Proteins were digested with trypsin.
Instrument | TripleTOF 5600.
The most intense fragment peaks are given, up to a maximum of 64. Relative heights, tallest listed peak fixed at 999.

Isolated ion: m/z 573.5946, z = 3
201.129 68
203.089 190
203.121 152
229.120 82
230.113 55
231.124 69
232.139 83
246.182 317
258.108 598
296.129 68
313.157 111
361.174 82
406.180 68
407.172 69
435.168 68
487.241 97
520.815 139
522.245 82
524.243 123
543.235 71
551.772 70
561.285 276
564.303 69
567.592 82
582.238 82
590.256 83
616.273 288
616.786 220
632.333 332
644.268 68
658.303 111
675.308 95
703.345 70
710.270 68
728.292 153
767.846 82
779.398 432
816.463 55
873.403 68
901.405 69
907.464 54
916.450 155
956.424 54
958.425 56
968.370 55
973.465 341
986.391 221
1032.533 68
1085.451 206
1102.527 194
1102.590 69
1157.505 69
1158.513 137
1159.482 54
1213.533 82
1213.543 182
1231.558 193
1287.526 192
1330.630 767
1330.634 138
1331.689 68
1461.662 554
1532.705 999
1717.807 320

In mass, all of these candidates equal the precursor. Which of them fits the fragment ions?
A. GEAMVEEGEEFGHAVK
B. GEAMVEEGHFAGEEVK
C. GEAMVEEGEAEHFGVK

B; GEAMVEEGHFAGEEVK. Per candidate, the matched b and y ions number 12 for A, 15 for B and 12 for C.

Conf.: secure, 99%
Interpreted peaks:
ion	m/z
y14	1532.705
y12	1330.630
b3	258.108
y13	1461.662
y7	779.398
y9	973.465
y6	632.333
y2	246.182
y11^2+	616.273
y5	561.285
y10	1102.527
y11	1231.558
y11-18	1213.543
y8	916.450
b7-18	728.292
y9^2+	487.241
p-18^3+	567.592
internal-VE	229.120
y10^2+	551.772
a3	230.113